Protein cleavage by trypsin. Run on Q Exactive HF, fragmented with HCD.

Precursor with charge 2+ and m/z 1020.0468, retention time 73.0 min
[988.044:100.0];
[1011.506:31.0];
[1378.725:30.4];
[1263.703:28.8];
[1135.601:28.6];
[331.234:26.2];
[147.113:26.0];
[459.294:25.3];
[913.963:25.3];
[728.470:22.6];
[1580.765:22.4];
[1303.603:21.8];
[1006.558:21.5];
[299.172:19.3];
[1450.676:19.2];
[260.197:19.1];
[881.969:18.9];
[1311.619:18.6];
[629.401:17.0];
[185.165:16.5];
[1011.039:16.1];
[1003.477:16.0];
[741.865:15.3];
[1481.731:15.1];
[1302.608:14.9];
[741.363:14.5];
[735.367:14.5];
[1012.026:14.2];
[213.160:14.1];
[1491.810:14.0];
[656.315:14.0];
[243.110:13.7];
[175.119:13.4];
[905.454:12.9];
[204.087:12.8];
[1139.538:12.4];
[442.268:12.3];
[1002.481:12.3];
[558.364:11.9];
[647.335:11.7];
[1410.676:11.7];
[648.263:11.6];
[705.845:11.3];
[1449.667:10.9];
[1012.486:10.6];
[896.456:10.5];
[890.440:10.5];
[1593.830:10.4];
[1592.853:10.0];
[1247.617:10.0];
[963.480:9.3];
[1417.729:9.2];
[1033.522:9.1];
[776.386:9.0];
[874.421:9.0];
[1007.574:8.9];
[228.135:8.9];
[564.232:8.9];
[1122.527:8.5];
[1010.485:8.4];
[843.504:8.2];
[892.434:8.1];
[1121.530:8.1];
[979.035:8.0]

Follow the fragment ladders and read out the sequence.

At charge 2+, a precursor m/z of 1020.0468 gives a neutral mass of 2038.079 Da.

y series from the C-terminal end, starting value H2O + H+ (19.018):
y1 147.113: +128.095 = K
y2 260.197: +113.084 = L/I
y3 331.234: +71.037 = A
y4 459.294: +128.060 = Q
y5 558.364: +99.070 = V
y6 629.401: +71.037 = A
y7 728.470: +99.069 = V
y8 843.504: +115.034 = D
y9 1006.558: +163.054 = Y
y10 1135.601: +129.043 = E
y11 1263.703: +128.102 = K
y12 1378.725: +115.022 = D
y13 1491.810: +113.085 = L/I
y14 1592.853: +101.043 = T
Remainder from the last y ion to MH+: 446.23 = an open gap

b series, reading in from the N-terminus, initial value a proton (1.007):
b2 213.160: +212.153 = possibly L/I + V
b? 776.386: +563.226 = an open gap
b? 1033.522: +257.136 = possibly A + W, or E + K, or R + T
b? 1311.619: +278.097 = possibly D + Y, or F + M
b? 1410.676: +99.057 = V
b? 1481.731: +71.055 = A

The complement of y 1592.853 lies 234.08 from b 213.160: possibly A + Y, or F + S, or M(+15.99) + S

The steps fix <212.153><234.08>TLDKEYDVAVQALK, where a mass stands for residues that they leave open. L is written for L/I.

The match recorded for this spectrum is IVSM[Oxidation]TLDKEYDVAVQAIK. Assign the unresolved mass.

212.153: IV, 212.152 by calculation
234.08: SM[Oxidation], 234.067 by calculation
Whole peptide: calculated 2038.066 Da, measured 2038.079.

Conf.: near certain, 99%
Assigned peaks:
y(1)+	147.113
y(2)+	260.197
y(3)+	331.234
y(4)+	459.294
y(5)+	558.364
y(6)+	629.401
y(7)+	728.470
y(8)+	843.504
y(9)+	1006.558
y(10)+	1135.601
y(11)+	1263.703
y(12)+	1378.725
y(13)+	1491.810
y(14)+	1592.853
y(16)++	913.963
b(2)+	213.160
b(7)+	776.386
b(9)+	1033.522
b(11)+	1311.619
b(11)++	656.315
b(12)+	1410.676
b(12)++	705.845
b(13)+	1481.731
b(13)++	741.363
b(16)++	890.440
y(4)-NH3+	442.268
y(16)-CH4SO++	881.969
y(16)-NH3++	905.454
b(11)-CH4SO+	1247.617
b(13)-CH4SO+	1417.729
a(2)+	185.165
prec-CH4SO++	988.044
prec-H2O++	1011.039
int(VQ)	228.135
int(AVQ)	299.172
b(13)++ iso1	741.865